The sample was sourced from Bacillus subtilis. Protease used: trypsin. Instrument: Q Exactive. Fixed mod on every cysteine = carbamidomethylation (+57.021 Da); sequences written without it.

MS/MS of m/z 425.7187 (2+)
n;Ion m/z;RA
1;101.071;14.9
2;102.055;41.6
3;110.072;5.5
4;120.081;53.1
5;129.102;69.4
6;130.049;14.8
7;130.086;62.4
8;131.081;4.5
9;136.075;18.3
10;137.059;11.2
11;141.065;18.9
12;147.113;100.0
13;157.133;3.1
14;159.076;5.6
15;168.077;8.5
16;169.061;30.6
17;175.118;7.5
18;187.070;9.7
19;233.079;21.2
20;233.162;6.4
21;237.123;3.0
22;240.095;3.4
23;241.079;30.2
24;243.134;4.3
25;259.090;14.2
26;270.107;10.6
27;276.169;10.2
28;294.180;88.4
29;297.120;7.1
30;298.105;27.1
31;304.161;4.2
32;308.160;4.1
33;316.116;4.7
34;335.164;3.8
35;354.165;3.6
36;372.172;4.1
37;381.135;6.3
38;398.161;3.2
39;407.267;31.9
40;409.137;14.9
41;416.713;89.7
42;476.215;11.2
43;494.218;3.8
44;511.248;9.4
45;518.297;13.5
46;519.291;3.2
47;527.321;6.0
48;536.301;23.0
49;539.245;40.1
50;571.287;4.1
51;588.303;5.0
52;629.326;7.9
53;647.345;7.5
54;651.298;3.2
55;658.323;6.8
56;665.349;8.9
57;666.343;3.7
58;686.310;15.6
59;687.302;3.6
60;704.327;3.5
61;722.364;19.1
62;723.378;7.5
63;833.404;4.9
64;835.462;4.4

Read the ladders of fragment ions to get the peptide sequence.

The precursor is at m/z 425.7187, its charge is 2+, and its neutral mass is 849.423 Da.

y ions read from the C-terminal end; the starting point is water plus a proton (19.018):
y1 147.113: +128.095 = K
y2 294.180: +147.067 = F
y3 407.267: +113.087 = L/I
y4 536.301: +129.034 = E
y5 665.349: +129.048 = E
y6 722.364: +57.015 = G
Remaining mass between the last y ion and MH+: 128.07 = Q

The spectrum matches QGEELFK, whose calculated mass is 849.423 Da. Caveat: nothing in these steps tells L from I.

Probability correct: 99%
What each peak is:
| m/z | ion |
|---|---|
| 147.113 | y1 |
| 416.713 | precursor-H2O^2+ |
| 294.180 | y2 |
| 129.102 | y1-H2O |
| 130.086 | y1-NH3 |
| 120.081 | immonium F |
| 102.055 | immonium E |
| 539.245 | b5-H2O |
| 407.267 | y3 |
| 169.061 | b2-NH3 |
| 241.079 | internal-EE-H2O |
| 298.105 | b3-NH3 |
| 536.301 | y4 |
| 722.364 | y6 |
| 686.310 | b6-H2O |
| 101.071 | a1 |
| 259.090 | internal-EE |
| 518.297 | y4-H2O |
| 276.169 | y2-H2O |
| 187.070 | internal-GE |
| 665.349 | y5 |
| 168.077 | b2-H2O |
| 647.345 | y5-H2O |
| 297.120 | b3-H2O |
| 159.076 | internal-GE-CO |
| 316.116 | internal-GEE |
| 243.134 | internal-EL |
| 687.302 | b6-NH3 |
| 704.327 | b6 |
| 519.291 | y4-NH3 |